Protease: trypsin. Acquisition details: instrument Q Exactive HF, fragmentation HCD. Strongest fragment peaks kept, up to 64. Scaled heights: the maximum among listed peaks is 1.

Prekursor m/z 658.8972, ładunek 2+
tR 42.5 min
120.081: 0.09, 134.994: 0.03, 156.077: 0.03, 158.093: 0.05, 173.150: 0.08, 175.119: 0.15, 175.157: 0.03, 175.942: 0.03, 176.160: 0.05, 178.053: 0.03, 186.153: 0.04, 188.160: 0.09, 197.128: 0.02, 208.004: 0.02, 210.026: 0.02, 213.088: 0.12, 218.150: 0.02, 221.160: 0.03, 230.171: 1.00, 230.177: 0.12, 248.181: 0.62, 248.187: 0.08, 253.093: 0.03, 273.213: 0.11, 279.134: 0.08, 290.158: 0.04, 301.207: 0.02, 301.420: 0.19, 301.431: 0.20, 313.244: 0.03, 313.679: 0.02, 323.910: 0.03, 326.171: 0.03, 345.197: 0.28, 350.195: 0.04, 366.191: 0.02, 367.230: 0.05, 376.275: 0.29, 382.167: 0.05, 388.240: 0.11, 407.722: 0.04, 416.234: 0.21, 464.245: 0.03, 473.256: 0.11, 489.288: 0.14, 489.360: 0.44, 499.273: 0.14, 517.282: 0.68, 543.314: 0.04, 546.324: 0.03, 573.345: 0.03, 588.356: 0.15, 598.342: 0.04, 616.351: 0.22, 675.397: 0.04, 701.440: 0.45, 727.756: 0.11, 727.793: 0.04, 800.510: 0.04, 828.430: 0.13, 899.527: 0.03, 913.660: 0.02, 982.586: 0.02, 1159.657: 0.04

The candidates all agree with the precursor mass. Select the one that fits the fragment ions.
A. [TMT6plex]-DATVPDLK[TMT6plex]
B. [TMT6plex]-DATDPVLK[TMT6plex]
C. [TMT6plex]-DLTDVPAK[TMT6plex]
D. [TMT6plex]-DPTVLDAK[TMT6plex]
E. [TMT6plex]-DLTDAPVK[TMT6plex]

Option: A; peptide: [TMT6plex]-DATVPDLK[TMT6plex].

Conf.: almost certain
Ions assigned: 230.171 intact tag | 517.282 b(3) | 701.440 y(4) | 489.360 y(2) | 376.275 y(1) | 345.197 b(1) | 616.351 b(4) | 416.234 b(2) | 588.356 a(4) | 489.288 a(3) | 499.273 b(3)-H2O | 828.430 b(6) | 213.088 internal PD | 388.240 a(2) | 800.510 y(5) | 598.342 b(4)-H2O | 326.171 internal PDL | 197.128 internal VP